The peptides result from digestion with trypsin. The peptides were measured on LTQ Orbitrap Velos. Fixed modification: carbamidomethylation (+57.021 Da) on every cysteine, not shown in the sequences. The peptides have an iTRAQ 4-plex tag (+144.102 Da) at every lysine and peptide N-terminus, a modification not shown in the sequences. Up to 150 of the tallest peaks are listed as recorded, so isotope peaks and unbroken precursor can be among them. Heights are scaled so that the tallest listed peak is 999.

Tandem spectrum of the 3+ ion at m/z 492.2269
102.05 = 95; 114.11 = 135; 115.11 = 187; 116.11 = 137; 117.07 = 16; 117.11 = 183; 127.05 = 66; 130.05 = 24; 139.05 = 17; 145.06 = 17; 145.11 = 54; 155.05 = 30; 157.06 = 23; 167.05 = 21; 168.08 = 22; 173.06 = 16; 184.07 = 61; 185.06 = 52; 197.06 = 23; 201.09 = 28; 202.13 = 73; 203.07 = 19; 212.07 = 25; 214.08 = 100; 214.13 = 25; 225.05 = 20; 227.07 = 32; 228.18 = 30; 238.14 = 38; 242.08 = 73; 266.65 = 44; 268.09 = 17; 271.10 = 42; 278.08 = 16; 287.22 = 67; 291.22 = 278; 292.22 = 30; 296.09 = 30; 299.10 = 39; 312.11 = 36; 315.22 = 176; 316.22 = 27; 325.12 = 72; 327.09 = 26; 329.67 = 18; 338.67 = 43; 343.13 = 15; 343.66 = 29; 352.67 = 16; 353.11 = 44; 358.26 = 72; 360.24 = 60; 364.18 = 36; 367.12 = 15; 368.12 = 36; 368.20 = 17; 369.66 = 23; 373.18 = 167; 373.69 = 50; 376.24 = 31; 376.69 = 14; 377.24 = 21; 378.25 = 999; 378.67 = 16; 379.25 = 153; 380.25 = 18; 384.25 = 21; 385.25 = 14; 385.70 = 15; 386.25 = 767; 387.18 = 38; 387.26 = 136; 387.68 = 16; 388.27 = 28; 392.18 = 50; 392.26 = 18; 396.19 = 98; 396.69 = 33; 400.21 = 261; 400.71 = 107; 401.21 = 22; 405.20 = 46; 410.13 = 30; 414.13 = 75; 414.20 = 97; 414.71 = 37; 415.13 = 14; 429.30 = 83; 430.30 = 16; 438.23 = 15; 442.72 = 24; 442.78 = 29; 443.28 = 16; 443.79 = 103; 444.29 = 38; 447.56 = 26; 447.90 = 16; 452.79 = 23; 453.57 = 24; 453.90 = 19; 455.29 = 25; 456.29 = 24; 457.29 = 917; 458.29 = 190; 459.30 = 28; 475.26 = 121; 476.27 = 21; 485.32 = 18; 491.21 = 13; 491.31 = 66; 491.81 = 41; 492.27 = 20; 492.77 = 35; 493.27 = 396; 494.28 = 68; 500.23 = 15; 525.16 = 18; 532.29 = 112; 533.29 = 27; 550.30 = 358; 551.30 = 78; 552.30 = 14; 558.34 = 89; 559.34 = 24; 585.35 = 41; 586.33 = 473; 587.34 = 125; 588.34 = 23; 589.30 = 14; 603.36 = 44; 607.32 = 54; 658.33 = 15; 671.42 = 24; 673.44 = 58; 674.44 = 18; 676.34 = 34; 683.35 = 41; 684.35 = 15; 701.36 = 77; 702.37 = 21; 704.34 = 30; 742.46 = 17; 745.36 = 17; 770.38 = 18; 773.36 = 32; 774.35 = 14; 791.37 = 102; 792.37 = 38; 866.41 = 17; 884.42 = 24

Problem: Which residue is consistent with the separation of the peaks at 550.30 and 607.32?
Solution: The peaks are 57.02 apart, matching glycine (G) with residue mass 57.02.

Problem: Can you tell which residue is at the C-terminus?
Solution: It is lysine (K).

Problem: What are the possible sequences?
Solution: GLAAEDS[Phospho]GGDSK
Reliability: near certain

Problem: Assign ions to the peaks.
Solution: y2 = 378.25; b4 = 457.29; b3 = 386.25; b5 = 586.33; y4 = 550.30; y1 = 291.22; b4 13C = 458.29; tag reporter = 115.11; tag reporter = 117.11; b2 = 315.22; y2 13C = 379.25; tag reporter = 116.11; b3 13C = 387.26; tag reporter = 114.11; b5 13C = 587.34; y3-H2O = 475.26; y4-H2O = 532.29; y7-H3PO4 = 791.37; y7-H3PO4^2 = 396.19; imm(E) = 102.05; a5 = 558.34; a4 = 429.30; y4 13C = 551.30; b6 = 701.36; b1 = 202.13; a3 = 358.26; a2 = 287.22; y2-H2O = 360.24; y5 = 607.32; cleaved tag = 145.11; internal DS-H2O = 185.06; y4-H2O^2 = 266.65; y6-H3PO4^2 = 338.67; b6-H2O = 683.35; y3-H2O^2 = 238.14; y7-H3PO4 13C = 792.37; y6-H3PO4 = 676.34; y7-H3PO4^2 13C = 396.69; y1 13C = 292.22; b4 13C2 = 459.30; internal AE = 201.09; y4-H2O 13C = 533.29; b2 13C = 316.22; a5 13C = 559.34; b9-H3PO4 = 884.42; b5 13C2 = 588.34; y3-H2O 13C = 476.27; b6 13C = 702.37; internal DS = 203.07; y2 13C2 = 380.25; b7-H3PO4 = 770.38; internal GD-CO = 145.06; a4 13C = 430.30; internal GD = 173.06; b6-H2O 13C = 684.35; y5-H2O = 589.30; y4 13C2 = 552.30

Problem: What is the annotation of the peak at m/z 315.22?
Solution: The signal at m/z 315.22 corresponds to b2, namely the first 2 residues (GL), charge 1+.

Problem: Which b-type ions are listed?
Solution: b1, b2, b3, b4, b5 and b6.

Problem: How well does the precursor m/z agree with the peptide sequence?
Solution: The mass error is -0.2 ppm, as the calculated m/z is 492.2270.

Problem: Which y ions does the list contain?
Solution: y1, y2, y4 and y5.